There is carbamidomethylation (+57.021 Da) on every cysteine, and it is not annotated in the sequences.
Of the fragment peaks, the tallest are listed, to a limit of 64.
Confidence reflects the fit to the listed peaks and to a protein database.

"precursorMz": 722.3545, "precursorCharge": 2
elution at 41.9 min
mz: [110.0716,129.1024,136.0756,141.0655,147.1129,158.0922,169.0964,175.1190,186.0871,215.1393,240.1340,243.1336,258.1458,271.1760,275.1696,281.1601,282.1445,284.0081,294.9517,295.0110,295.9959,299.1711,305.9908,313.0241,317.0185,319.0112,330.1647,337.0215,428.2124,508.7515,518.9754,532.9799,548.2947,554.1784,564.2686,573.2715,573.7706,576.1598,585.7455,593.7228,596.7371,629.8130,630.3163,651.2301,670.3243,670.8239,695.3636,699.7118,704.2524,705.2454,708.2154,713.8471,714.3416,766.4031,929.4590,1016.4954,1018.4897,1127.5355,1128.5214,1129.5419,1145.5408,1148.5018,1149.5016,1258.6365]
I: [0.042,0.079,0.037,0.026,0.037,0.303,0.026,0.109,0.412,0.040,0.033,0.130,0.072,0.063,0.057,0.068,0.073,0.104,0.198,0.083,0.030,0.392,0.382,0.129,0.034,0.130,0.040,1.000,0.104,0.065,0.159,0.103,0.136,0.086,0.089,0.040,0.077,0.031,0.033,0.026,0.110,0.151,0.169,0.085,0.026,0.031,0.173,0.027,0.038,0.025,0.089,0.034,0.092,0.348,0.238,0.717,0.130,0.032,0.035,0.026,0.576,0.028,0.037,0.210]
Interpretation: NALESYTYNIKQ, probability 0.90
Elemental formula: C64H98N16O22
Bonds covered: 6 of 11
Protein: Heat shock-related 70 kDa protein 2 (HSPA2, P54652)
Location: 543-554
Organism: Homo sapiens
Fragment annotation: 136.0756 = imm Y, 158.0922 = a2+, 186.0871 = b2+, 215.1393 = int(LE-CO), 243.1336 = int(LE), 258.1458 = y2-NH3+, 271.1760 = a3+, 275.1696 = y2+, 281.1601 = b3-H2O+, 282.1445 = b3-NH3+, 299.1711 = b3+, 330.1647 = int(LES), 428.2124 = b4+, 508.7515 = y8++, 564.2686 = y9-H2O++, 573.2715 = y9++, 629.8130 = y10++, 630.3163 = y10++ M+1, 713.8471 = p-NH3++, 766.4031 = y6+, 929.4590 = y7+, 1016.4954 = y8+, 1127.5355 = y9-H2O+, 1128.5214 = y9-NH3+, 1145.5408 = y9+, 1258.6365 = y10+

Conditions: Origin (species): Homo sapiens. Acquired with HCD fragmentation.